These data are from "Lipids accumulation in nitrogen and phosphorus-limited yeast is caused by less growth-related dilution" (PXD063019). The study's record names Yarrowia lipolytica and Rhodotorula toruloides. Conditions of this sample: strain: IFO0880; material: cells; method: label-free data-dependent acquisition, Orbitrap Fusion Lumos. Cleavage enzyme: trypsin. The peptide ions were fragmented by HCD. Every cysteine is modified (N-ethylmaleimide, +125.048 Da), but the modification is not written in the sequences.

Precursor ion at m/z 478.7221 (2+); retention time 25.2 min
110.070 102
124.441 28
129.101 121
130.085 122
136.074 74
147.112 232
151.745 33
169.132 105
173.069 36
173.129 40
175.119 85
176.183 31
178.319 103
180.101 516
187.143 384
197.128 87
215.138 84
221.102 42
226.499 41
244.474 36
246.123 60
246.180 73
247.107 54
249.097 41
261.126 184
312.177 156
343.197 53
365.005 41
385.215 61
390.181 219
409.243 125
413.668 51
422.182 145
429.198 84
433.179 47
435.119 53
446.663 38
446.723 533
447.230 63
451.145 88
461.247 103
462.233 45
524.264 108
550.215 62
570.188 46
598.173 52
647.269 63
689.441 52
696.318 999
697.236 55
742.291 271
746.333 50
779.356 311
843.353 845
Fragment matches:
| m/z | ion |
|---|---|
| 147.112 | y1+ +K |
| 246.180 | y2+ +V |
| 409.243 | y3+ +Y |
| 524.264 | y4+ +D |
| 696.318 | y6+ +GD |
| 843.353 | y7+ +M[Oxidation] |
| 422.182 | y7++ |
| 261.126 | b2+ +IM[Oxidation] |
| 129.101 | y1-H2O+ |
| 130.085 | y1-NH3+ |
| 779.356 | y7-CH4SO+ |
| 390.181 | y7-CH4SO++ |
| 413.668 | y7-NH3++ |
| 197.128 | b2-CH4SO+ |
| 647.269 | b6-CH4SO+ |
| 746.333 | b7-CH4SO+ |
| 446.723 | prec-CH4SO++ |
| 435.119 | internal-M[Oxidation]GDD |
| 451.145 | internal-GDDY |
| 136.074 | immonium Y |
Putative IDs:
1) IM[Oxidation]GDDYVK [99%]
PTMs: oxidation on M2 | Molecular formula: C41H65N9O15S | Theoretical neutral mass: 955.4321 Da | Mass error: -2.5 ppm | Matched intensity: 60% | Bonds covered: 6 of 7 | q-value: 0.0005 | Protein: Succinate dehydrogenase assembly factor 3 (RHTO0S_22e02036g, A0A061BM58) | Residues: 53-60 | Species: Rhodotorula toruloides | Observed mass: 955.430 Da